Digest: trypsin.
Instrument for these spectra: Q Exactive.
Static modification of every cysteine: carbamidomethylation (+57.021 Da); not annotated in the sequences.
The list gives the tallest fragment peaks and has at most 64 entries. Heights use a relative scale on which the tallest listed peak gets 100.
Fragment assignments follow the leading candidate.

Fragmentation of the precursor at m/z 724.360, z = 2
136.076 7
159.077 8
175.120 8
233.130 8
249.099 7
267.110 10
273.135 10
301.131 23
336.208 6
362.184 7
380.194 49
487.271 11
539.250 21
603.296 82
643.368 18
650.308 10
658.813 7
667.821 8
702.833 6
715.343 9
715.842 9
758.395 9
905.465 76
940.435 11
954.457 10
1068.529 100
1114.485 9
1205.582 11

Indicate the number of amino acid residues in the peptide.
The peptide is 11 residues long.

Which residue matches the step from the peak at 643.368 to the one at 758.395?
The two peaks differ by 115.027; this matches aspartate (D), residue mass 115.027.

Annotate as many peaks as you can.
y4+ 487.271; y5+ +R 643.368; y6+ +D 758.395; y7+ +F 905.465; y8+ +Y 1068.529; y9+ +H 1205.582; y9++ 603.296; y10++ +E 667.821; b3+ +IEH 380.194; y10-H2O++ 658.813; b3-H2O+ 362.184; precursor-NH3++ 715.842; int(EH-H2O) 249.099; int(EH) 267.110; int(HY-CO) 273.135; int(HY) 301.131; imm. Y 136.076

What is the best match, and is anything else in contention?
IEHYFDRPWGK
Confidence in the match: 99%

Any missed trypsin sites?
None present.